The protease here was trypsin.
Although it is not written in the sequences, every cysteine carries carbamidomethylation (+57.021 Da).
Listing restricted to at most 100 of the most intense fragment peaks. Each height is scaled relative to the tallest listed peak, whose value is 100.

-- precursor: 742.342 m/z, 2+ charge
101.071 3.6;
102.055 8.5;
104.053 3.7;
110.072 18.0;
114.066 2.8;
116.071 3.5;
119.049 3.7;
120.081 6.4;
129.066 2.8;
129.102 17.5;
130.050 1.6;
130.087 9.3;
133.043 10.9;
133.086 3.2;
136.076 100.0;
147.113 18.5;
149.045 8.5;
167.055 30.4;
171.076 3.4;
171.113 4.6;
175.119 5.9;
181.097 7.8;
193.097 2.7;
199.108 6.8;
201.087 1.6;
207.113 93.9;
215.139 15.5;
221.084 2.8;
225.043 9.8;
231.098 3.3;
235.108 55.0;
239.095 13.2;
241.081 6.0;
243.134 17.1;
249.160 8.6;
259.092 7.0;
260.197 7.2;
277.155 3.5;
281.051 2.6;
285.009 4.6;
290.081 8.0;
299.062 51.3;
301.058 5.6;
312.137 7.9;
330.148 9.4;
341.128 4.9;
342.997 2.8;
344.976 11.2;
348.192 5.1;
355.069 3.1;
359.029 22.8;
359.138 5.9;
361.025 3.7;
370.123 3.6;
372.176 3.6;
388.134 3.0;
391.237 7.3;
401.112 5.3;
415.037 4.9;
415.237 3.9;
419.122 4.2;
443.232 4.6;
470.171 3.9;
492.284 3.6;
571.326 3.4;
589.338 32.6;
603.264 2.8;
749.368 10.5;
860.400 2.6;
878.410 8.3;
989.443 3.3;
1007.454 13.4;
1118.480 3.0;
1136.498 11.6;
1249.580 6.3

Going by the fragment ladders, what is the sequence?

Precursor m/z = 742.342, charge = 2+, neutral mass = 1482.669 Da.

The y-ion series, read from the C-terminus, with a start of 19.018 (water plus a proton):
y1 147.113: +128.095 = K
y2 260.197: +113.084 = L/I
y3 391.237: +131.040 = M
y4 492.284: +101.047 = T
y5 589.338: +97.054 = P
y6 749.368: +160.030 = C(+57.02)
y7 878.410: +129.042 = E
y8 1007.454: +129.044 = E
y9 1136.498: +129.044 = E
y10 1249.580: +113.082 = L/I
Taking the last y ion from MH+ leaves 234.10 = a gap that could be A + Y, or F + S, or H + P

Series: b; read from: N-terminus; start: a proton (1.007):
b2 235.108: +234.101 = a gap that could be A + Y, or F + S, or H + P
b3 348.192: +113.084 = L/I

These steps get as far as <gap 234.101>LEEECPTMLK, leaving the gaps open. Any L could be I.

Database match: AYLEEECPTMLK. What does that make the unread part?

234.101: AY, 234.100 by calculation
Total: 1482.673 Da calculated, 1482.669 Da from the precursor.

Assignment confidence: 99%
Peak labels: 147.113 is y1 +K; 260.197 is y2 +L; 391.237 is y3 +M; 492.284 is y4 +T; 589.338 is y5 +P; 749.368 is y6 +C; 878.410 is y7 +E; 1007.454 is y8 +E; 1136.498 is y9 +E; 1249.580 is y10 +L; 235.108 is b2 +AY; 348.192 is b3 +L; 129.102 is y1-H2O; 130.087 is y1-NH3; 571.326 is y5-H2O; 860.400 is y7-H2O; 989.443 is y8-H2O; 1118.480 is y9-H2O; 207.113 is a2; 171.113 is internal PT-CO; 181.097 is internal PT-H2O; 199.108 is internal PT; 215.139 is internal LE-CO; 231.098 is internal EE-CO; 241.081 is internal EE-H2O; 243.134 is internal LE; 249.160 is internal YL-CO; 259.092 is internal EE; 277.155 is internal YL; 290.081 is internal EC; 312.137 is internal PTM-H2O; 330.148 is internal PTM; 341.128 is internal CPT-H2O; 359.138 is internal CPT; 370.123 is internal EEE-H2O; 372.176 is internal LEE; 388.134 is internal EEE; 401.112 is internal EEC-H2O; 419.122 is internal EEC; 443.232 is internal PTML; 102.055 is imm. E; 104.053 is imm. M; 133.043 is imm. C(cam); 136.076 is imm. Y